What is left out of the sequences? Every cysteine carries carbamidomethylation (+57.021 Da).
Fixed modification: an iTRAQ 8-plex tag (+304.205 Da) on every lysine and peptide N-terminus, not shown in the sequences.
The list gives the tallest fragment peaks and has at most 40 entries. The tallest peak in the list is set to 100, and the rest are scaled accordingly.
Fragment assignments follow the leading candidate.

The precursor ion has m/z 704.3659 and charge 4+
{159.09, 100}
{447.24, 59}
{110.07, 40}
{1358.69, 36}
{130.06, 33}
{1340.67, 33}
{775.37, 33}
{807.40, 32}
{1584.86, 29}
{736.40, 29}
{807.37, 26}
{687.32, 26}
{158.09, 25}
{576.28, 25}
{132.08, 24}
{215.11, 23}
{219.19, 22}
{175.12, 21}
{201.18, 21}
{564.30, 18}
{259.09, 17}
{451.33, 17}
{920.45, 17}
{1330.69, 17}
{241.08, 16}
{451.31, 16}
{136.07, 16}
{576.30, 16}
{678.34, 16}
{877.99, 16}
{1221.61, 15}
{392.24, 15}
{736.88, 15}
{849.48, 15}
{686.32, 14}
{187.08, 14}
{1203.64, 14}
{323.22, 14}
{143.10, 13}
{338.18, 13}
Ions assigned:
- 175.12: y1
- 447.24: y5
- 576.28: y6
- 775.37: y8
- 392.24: b1
- 564.30: b3
- 678.34: b5
- 807.37: b6
- 920.45: b7
- 1221.61: b10
- 1358.69: b11
- 736.40: b12^2
- 1584.86: b13
- 849.48: b14^2
- 877.99: b15^2
- 158.09: y1-NH3
- 215.11: y2-NH3
- 686.32: y7-H2O
- 687.32: y7-NH3
- 1203.64: b10-H2O
- 1340.67: b11-H2O
- 1330.69: a11
- 110.07: imm H
- 159.09: imm W
Best candidate: SGDGGEITVTHLLLGVWAQEGSAGR, probability 99%
Elemental formula: C115[13C]7H196N35[15N]O40; Theoretical neutral mass: 2813.4615 Da; Bonds covered: 15 of 24; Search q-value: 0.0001; Order not fixed by the main ion series: G2-D3, T8-T10, V16-W17, A18-Q19, G21-G24

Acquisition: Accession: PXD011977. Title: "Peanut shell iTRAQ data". Sample from Arachis hypogaea. Sample details: run type: fraction series; material: shell; extract: high-pH reversed-phase peptide fraction; itraq channels: mixed treatment conditions. The peptides result from digestion with trypsin. The measurements were made on TripleTOF 5600.